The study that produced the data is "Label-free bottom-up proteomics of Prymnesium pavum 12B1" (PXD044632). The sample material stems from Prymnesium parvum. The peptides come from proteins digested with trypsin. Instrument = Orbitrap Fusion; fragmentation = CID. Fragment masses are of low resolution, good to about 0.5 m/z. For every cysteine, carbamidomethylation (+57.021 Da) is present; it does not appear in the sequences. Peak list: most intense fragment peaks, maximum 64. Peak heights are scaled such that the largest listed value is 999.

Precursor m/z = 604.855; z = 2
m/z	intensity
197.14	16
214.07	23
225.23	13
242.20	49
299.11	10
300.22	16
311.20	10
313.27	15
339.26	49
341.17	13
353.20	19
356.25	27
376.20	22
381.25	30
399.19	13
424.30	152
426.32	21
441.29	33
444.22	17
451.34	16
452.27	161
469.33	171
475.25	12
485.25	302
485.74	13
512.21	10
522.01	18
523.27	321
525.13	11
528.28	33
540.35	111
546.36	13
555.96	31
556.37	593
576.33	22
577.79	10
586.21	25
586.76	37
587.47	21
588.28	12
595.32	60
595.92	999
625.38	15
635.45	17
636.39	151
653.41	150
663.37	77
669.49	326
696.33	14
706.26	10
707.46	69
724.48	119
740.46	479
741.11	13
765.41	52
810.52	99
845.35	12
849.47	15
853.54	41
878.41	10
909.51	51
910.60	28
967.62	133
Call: QLGGIAIAPNVR
Confidence: firm
Formula: C53H93N17O15; Calculated mass: 1207.7037 Da; Backbone bonds with an ion: 6 of 11; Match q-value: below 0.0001; Protein's organism: Prymnesium parvum; Precursor neutral mass: 1207.695 Da
What each peak is: parent-H2O²⁺ 595.92 | y5 556.37 | y7 740.46 | y6 669.49 | y4 485.25 | b5 469.33 | b5-NH3 452.27 | b7-NH3 636.39 | b7 653.41 | y10 967.62 | b8 724.48 | b6 540.35 | b8-NH3 707.46 | b4-NH3 339.26 | b2 242.20 | y8 853.54 | a5 441.29 | b4 356.25 | a2 214.07